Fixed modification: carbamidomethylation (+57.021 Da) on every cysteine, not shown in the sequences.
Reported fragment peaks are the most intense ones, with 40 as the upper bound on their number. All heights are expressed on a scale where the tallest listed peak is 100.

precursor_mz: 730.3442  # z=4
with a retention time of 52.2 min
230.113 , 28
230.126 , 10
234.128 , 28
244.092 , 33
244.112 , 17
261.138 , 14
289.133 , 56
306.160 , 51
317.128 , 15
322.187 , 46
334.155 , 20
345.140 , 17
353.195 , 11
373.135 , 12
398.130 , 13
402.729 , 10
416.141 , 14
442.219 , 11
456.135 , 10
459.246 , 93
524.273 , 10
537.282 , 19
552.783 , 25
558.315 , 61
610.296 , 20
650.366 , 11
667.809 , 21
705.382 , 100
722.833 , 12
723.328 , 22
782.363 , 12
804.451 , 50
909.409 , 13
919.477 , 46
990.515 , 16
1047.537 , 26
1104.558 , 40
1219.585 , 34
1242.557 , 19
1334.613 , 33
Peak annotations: 705.382 is y5; 459.246 is y3; 558.315 is y4; 306.160 is a2; 804.451 is y6; 322.187 is y2; 919.477 is y7; 1104.558 is y10; 1219.585 is y11; 1334.613 is y12; 244.092 is int(NE); 230.113 is int(TQ); 1047.537 is y9; 552.783 is y10(2+); 723.328 is y13-17(2+); 667.809 is y12(2+); 610.296 is y11(2+); 334.155 is b2; 1242.557 is b10; 345.140 is int(TQD); 990.515 is y8; 416.141 is int(QDN[Deamidated]G); 722.833 is y13-18(2+); 373.135 is int(NEE); 782.363 is y14(2+); 353.195 is y5(2+); 442.219 is y3-17; 402.729 is y6(2+); 230.126 is y3(2+); 524.273 is y9(2+)
Shortlist:
1. WFNEEKGFGFITQDN[Deamidated]GGADVFVHFR (confidence 0.99)
Mass error: +0.6 ppm
Intensity explained: 82%
Backbone bonds with an ion: 14 of 24
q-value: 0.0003
Observed mass: 2917.348 Da
Residues whose order the peaks leave open: W1-F2, N3-F10, T12-Q13, F24-R25

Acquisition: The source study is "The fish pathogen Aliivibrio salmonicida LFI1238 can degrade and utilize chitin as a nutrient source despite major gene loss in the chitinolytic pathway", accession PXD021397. Organism of origin: Aliivibrio salmonicida LFI1238. The sample: strain: LFI1238; medium: minimal medium with 1% beta-chitin as sole carbon source; time: mid-exponential phase. Peptides were produced with trypsin as the protease. Note that the data were acquired on Q Exactive with HCD fragmentation.